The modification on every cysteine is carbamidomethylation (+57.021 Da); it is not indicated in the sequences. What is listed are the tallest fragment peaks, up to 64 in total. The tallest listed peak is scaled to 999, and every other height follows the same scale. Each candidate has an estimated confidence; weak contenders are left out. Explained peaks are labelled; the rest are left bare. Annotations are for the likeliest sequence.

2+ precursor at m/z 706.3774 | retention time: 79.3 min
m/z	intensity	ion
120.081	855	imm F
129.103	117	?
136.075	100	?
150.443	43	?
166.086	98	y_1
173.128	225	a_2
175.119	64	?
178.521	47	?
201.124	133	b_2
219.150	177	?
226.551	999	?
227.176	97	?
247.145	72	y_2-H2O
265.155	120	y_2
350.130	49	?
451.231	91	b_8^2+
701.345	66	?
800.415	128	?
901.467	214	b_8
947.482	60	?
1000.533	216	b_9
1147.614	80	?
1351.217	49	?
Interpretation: TVSKLEDQVFVF
Confidence: 0.90
Formula: C66H102N14O20
Error: +0.5 ppm
Bonds covered: 5 of 11
Order not fixed by the main ion series: T1-V2, S3-Q8

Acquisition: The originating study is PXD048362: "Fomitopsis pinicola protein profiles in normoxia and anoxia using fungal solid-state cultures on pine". Organism of origin: Fomitopsis pinicola. Cleaved with trypsin. Mass spectrometer: Orbitrap Exploris 480.